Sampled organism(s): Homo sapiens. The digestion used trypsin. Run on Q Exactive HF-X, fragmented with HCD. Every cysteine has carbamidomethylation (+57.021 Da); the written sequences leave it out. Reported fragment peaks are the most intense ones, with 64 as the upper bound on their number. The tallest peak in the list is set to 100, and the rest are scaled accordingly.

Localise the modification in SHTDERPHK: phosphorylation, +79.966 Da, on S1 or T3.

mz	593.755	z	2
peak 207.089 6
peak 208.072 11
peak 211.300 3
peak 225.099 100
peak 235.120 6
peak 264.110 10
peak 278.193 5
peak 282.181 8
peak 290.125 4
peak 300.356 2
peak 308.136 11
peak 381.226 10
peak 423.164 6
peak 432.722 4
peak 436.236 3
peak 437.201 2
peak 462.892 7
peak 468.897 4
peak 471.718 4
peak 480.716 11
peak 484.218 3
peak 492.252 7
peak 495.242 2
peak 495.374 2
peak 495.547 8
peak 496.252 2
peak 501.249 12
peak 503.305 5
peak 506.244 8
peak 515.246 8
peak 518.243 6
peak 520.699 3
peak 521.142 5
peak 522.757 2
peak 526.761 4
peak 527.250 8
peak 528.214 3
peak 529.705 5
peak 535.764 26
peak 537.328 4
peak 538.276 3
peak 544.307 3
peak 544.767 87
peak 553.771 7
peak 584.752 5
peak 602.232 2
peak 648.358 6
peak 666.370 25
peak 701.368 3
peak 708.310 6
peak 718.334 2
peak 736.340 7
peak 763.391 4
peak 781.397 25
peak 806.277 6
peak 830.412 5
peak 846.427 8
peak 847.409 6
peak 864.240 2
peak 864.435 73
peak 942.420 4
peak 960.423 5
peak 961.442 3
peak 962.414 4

The site is T3, and the peptide is written SHT(ph)DERPHK. b2+ at 225.099 and y7+ at 962.414: consistent with T3, not with S1.

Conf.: near certain, 99%
Peak assignments: 207.089 (b2-H2O+), 225.099 (b2+), 235.120 (int(PH)), 308.136 (b3-H3PO4+), 381.226 (y3+), 423.164 (b4-H3PO4+), 432.722 (y7-H3PO4++), 471.718 (b8-H3PO4++), 501.249 (y8-H3PO4++), 520.699 (b8++), 521.142 (b4+), 537.328 (y4+), 544.767 (precursor-H3PO4++), 584.752 (precursor-H2O++), 648.358 (y5-H2O+), 666.370 (y5+), 708.310 (b6-H3PO4+), 763.391 (y6-H2O+), 781.397 (y6+), 806.277 (b6+), 864.435 (y7-H3PO4+), 942.420 (b8-H3PO4+), 962.414 (y7+)